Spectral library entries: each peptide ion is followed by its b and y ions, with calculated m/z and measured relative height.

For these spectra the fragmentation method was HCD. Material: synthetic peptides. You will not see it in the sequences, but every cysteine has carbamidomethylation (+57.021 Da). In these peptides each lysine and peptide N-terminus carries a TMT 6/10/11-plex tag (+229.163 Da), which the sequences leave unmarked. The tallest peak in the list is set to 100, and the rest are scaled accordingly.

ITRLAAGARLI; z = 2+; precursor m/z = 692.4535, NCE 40
* 132.1019  9 = y1
* 245.1860  12 = y2
* 343.2543  75 = b1
* 401.2871  6 = y3
* 428.2843  6 = b6^2
* 444.3019  12 = b2
* 456.7950  9 = b7^2
* 470.8062  6 = y9^2
* 492.3136  12 = b8^2
* 521.3300  16 = y10^2
* 529.3456  9 = y5
* 570.3641  100 = b9^2
* 600.4031  22 = b3
* 626.9062  25 = b10^2
* 784.5040  38 = y8
* 855.5613  9 = b6
* 940.6050  9 = y9
* 983.6199  19 = b8

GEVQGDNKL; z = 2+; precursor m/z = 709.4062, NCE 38
* 287.1917  20 = b1
* 416.2343  83 = b2
* 489.3598  17 = y2
* 515.3027  47 = b3
* 603.4027  100 = y3
* 643.3613  48 = b4
* 643.8589  38 = b8^2
* 700.3827  37 = b5
* 718.4297  14 = y4
* 775.4511  41 = y5
* 815.4097  95 = b6
* 903.5097  28 = y6
* 929.4526  14 = b7
* 1002.5781  22 = y7
* 1131.6207  11 = y8

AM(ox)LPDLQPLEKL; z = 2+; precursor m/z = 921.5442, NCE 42
* 301.2073  100 = b1
* 448.2427  64 = b2
* 489.3598  52 = y2
* 561.3268  16 = b3
* 618.4024  30 = y3
* 731.4865  6 = y4
* 773.4065  16 = b5
* 828.5392  95 = y5
* 886.4905  5 = b6
* 956.5978  8 = y6
* 1014.5491  5 = b7
* 1069.6819  12 = y7
* 1184.7089  3 = y8
* 1281.7616  16 = y9
* 1394.8456  1 = y10